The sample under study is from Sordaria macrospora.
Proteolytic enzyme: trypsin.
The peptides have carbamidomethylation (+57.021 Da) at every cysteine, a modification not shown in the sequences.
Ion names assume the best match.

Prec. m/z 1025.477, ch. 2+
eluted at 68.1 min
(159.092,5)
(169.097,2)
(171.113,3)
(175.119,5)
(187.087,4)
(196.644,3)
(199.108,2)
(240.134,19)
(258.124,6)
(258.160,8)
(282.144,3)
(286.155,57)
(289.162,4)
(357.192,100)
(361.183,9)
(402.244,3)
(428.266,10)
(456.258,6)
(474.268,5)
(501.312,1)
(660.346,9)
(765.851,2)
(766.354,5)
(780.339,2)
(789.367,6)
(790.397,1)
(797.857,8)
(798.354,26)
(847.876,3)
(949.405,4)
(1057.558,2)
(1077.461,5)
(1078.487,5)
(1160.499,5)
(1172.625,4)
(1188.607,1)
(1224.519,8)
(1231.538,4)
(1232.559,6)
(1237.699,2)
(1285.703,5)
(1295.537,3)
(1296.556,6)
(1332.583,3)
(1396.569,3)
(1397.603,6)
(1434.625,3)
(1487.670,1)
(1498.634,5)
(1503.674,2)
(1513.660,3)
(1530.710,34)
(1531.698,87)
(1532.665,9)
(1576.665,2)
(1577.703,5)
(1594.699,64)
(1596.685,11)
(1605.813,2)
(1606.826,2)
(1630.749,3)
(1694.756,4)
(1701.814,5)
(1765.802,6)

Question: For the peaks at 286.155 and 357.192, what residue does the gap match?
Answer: The distance between the peaks is 71.037, which fits the residue mass of alanine (A), 71.037.

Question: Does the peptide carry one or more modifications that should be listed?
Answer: Yes, namely oxidation on M9.

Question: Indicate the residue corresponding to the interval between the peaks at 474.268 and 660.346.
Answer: Between the peaks lies a gap of 186.078, matching tryptophan (W), for which the residue mass is 186.079.

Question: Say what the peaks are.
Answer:
175.119 y1
361.183 y3
474.268 y4
660.346 y5
949.405 y7
1077.461 y8
1224.519 y9
1295.537 y10
1594.699 y13
797.857 y13++
286.155 b2
357.192 b3
456.258 b4
1576.665 b13
1577.703 y13-NH3
765.851 y13-CH4SO++
258.160 a2
428.266 a4
171.113 internal AV
199.108 internal PT
258.124 internal WA
159.092 W immonium

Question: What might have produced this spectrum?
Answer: VWAVPTTAM(+15.99)QCEWLGER
Estimated probability: 0.99
Not ruled out: none found

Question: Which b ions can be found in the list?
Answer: b2, b3, b4 and b13.